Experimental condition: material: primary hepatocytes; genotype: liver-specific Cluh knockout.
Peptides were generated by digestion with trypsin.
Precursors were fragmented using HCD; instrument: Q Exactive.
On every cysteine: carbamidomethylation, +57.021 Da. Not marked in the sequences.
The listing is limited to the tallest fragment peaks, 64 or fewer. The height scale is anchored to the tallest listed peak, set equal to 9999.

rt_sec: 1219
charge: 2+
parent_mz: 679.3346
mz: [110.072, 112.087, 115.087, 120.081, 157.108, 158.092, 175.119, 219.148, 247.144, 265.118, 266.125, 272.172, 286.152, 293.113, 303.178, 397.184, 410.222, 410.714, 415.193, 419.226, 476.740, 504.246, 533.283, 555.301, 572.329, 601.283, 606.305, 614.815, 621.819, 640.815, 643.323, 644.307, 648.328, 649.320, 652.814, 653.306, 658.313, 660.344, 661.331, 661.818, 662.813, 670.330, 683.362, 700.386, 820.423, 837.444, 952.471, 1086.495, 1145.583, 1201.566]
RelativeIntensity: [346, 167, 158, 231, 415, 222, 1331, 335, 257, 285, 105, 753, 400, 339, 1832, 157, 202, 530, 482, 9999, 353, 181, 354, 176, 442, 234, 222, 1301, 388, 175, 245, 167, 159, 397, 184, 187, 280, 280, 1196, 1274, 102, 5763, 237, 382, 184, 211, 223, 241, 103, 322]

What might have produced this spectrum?
EYLDHQSGRPR
Assignment confidence: 99%

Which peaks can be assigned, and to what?
175.12 y1, 272.17 y2, 572.33 y5, 700.39 y6, 837.44 y7, 419.23 y7++, 952.47 y8, 476.74 y8++, 533.28 y9++, 614.82 y10++, 293.11 b2, 1086.50 b9, 157.11 y1-H2O, 158.09 y1-NH3, 555.30 y5-NH3, 683.36 y6-NH3, 820.42 y7-NH3, 410.22 y7-H2O++, 410.71 y7-NH3++, 606.31 y10-NH3++, 265.12 a2, 670.33 precursor-H2O++, 266.13 int. HQ, 110.07 immonium H, 112.09 immonium R-NH3